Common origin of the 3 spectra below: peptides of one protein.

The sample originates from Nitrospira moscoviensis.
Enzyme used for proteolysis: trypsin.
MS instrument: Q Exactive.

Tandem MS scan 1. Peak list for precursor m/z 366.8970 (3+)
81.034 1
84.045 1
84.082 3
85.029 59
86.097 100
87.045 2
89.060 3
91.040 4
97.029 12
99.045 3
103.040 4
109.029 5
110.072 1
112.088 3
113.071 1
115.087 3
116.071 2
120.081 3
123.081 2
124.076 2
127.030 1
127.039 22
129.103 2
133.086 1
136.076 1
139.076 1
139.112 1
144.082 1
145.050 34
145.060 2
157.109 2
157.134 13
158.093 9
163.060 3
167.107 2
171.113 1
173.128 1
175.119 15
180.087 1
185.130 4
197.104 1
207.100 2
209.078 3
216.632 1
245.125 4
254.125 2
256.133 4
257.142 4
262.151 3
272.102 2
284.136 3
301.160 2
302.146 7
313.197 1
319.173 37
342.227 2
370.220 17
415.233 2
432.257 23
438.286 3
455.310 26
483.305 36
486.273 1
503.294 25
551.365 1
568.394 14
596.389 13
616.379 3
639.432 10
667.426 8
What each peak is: 175.119 [y1] | 262.151 [y2] | 319.173 [y3] | 432.257 [y4] | 216.632 [y4²⁺] | 503.294 [y5] | 616.379 [y6] | 313.197 [b3] | 370.220 [b4] | 483.305 [b5] | 596.389 [b6] | 667.426 [b7] | 157.109 [y1-H2O] | 158.093 [y1-NH3] | 245.125 [y2-NH3] | 301.160 [y3-H2O] | 302.146 [y3-NH3] | 415.233 [y4-NH3] | 486.273 [y5-NH3] | 197.104 [b2-NH3] | 342.227 [a4] | 455.310 [a5] | 568.394 [a6] | 639.432 [a7] | 145.060 [int(GS)] | 157.134 [int(LA-CO)] | 171.113 [int(GL)] | 185.130 [int(LA)] | 86.097 [immonium L/I] | 112.088 [immonium R-NH3]
Match: RGVGLLAIGSR [very high]

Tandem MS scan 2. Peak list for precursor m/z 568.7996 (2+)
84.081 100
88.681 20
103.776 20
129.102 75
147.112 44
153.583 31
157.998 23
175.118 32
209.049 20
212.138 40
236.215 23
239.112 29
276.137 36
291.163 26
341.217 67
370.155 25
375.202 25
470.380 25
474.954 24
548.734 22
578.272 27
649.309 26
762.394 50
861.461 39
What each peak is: 147.112 [y1] | 291.163 [y3] | 578.272 [y6] | 649.309 [y7] | 762.394 [y8] | 861.461 [y9] | 276.137 [b2] | 375.202 [b3] | 129.102 [y1-H2O] | 212.138 [b2-CH4SO] | 84.081 [immonium K-NH3]
Match: M[Oxidation]KVLAATDGSK [very high]

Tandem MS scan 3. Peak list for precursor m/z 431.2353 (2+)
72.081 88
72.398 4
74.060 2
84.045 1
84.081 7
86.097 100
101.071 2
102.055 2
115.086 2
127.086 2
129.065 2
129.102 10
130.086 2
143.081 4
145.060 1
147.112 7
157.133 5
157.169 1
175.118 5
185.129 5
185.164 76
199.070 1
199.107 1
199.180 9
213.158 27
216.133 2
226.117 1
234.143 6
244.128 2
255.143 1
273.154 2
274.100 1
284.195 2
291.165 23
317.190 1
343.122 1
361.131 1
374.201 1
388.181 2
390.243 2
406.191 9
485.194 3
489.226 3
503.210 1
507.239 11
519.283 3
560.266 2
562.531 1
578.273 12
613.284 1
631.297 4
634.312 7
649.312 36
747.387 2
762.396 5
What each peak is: 147.112 [y1] | 234.143 [y2] | 291.165 [y3] | 406.191 [y4] | 507.239 [y5] | 578.273 [y6] | 649.312 [y7] | 762.396 [y8] | 213.158 [b2] | 284.195 [b3] | 129.102 [y1-H2O] | 130.086 [y1-NH3] | 216.133 [y2-H2O] | 273.154 [y3-H2O] | 388.181 [y4-H2O] | 489.226 [y5-H2O] | 560.266 [y6-H2O] | 631.297 [y7-H2O] | 185.164 [a2] | 115.086 [int(AA-CO)] | 143.081 [int(AA)] | 145.060 [int(GS)] | 157.133 [int(LA-CO)] | 185.129 [int(LA)] | 226.117 [int(AAT-H2O)] | 244.128 [int(AAT)] | 274.100 [int(TDG)] | 361.131 [int(TDGS)] | 72.081 [immonium V] | 74.060 [immonium T] | 84.081 [immonium K-NH3] | 86.097 [immonium L/I]
Match: VLAATDGSK [very high]

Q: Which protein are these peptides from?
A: Putative Universal stress protein UspA (NITMOv2_3819, A0A0K2GH77).

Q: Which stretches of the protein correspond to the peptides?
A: MKVLAATDGSK (1-11), VLAATDGSK (3-11), RGVGLLAIGSR (107-117).

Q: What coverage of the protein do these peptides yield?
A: The sequence coverage is 22 of 285 residues, equal to 8%.